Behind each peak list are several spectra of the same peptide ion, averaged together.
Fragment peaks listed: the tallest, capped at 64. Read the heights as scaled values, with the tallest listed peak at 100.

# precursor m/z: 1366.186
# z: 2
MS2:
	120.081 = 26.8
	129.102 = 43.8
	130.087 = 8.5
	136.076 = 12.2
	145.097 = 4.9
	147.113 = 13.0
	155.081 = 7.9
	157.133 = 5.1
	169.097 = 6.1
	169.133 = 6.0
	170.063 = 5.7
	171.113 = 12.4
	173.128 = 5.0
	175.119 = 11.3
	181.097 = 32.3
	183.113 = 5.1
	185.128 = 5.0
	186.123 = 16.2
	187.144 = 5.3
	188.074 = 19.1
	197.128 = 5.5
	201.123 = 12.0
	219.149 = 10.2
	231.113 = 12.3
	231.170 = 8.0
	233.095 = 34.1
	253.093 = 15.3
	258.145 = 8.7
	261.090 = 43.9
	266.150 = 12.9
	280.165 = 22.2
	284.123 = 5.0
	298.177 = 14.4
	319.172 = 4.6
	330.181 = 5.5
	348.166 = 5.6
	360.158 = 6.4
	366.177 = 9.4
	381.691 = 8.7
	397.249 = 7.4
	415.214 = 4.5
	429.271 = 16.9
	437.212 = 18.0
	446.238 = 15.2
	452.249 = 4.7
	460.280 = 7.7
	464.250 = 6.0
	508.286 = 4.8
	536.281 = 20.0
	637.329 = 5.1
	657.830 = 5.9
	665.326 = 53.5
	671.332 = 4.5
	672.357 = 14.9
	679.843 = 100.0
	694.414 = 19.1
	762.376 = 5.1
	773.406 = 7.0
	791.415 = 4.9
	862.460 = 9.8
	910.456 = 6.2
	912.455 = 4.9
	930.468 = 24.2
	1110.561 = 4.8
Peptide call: MEVFTAPGKPTVVVDYAH(ox)TPDALEK
Assignment confidence: 35%
Competing matches: MEVFTAP(ox)GKPTVVVDYAHTPDALEK 20%; MEVFTAPGKP(ox)TVVVDYAHTPDALEK 20%; M(ox)EVFTAPGKPTVVVDYAHTPDALEK 10%
These differ only in where the modification sits.
Source protein: UDP-N-acetylmuramoyl-L-alanyl-D-glutamate--2,6-diaminopimelate ligase (murE, P22188)
Explained peaks for the first candidate: 261.090 is b2, 129.102 is y1-18, 233.095 is a2, 120.081 is immonium F, 280.165 is int PTV-18, 672.357 is y6, 298.177 is int PTV, 147.113 is y1, 136.076 is immonium Y, 258.145 is y2-18, 130.087 is y1-17, 460.280 is y4, 397.249 is int PTVV, 773.406 is y7, 360.158 is b3, 284.123 is int PDA

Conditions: The origin of the sample is Escherichia coli. Peptide fragmentation: HCD.